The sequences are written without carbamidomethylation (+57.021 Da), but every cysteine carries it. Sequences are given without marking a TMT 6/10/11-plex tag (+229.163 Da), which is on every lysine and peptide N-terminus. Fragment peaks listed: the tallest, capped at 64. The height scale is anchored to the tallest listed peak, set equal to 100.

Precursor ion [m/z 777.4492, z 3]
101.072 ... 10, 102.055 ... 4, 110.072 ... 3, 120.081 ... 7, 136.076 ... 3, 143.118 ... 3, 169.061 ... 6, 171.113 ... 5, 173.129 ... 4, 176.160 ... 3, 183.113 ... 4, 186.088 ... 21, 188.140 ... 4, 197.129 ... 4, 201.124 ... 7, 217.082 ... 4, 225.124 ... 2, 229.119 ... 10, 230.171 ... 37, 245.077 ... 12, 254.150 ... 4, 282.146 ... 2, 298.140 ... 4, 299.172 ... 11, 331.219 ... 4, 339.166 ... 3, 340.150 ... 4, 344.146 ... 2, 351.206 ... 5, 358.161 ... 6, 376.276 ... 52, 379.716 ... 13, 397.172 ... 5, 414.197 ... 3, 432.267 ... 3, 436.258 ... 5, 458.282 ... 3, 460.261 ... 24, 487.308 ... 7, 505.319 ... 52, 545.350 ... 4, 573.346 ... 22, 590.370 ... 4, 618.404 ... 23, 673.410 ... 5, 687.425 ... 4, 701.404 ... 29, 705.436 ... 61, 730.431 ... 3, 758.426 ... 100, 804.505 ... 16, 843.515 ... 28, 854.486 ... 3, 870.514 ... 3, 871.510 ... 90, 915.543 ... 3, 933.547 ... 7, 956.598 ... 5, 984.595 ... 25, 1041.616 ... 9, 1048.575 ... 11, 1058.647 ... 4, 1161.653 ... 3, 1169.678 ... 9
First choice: TELQGLIGQLDEVSLEK
Confidence: high
Alternatives: none found
Modified residues: only the fixed ones
Elemental formula: C97[13C]8H178N22[15N]2O34
Calculated monoisotopic mass: 2329.3146 Da
Intensity explained: 90%
Backbone bonds with an ion: 16 of 16
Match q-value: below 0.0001
From protein: BAG family molecular chaperone regulator 5 (Bag5, Q8CI32)
Species: Mus musculus
Neutral mass: 2329.326 Da
Labelled peaks: 758.43 (b5+) | 871.51 (b6+) | 705.44 (y4+) | 505.32 (y2+) | 376.28 (y1+) | 230.17 (intact tag) | 701.40 (b4+) | 843.52 (a6+) | 984.60 (b7+) | 460.26 (b2+) | 618.40 (y3+) | 573.35 (b3+) | 186.09 (internal QG) | 804.51 (y5+) | 245.08 (internal DE) | 299.17 (internal LQG) | 1048.58 (y7+) | 229.12 (internal LD) | 101.07 (immonium Q) | 1041.62 (b8+) | 1169.68 (b9+) | 201.12 (internal SL) | 487.31 (y2-H2O+) | 933.55 (y6+) | 358.16 (internal LDE) | 171.11 (internal GL) | 673.41 (a4+) | 956.60 (a7+) | 545.35 (a3+) | 331.22 (b1+) | 173.13 (internal SL-CO) | 217.08 (internal DE-CO) | 102.06 (immonium E) | 340.15 (internal LDE-H2O) | 183.11 (internal SL-H2O) | 687.43 (y4-H2O+) | 432.27 (a2+) | 915.54 (y6-H2O+) | 854.49 (b6-NH3+) | 414.20 (internal GQLD) | 730.43 (a5+) | 143.12 (internal GL-CO) | 1161.65 (y8+) | 344.15 (internal DEV)

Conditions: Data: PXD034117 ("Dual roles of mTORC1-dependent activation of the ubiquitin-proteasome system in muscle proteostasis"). The sample derives from Mus musculus. The sample: material: skeletal muscle. Digestion protease: trypsin. Measurements were performed with Q Exactive HF as the instrument.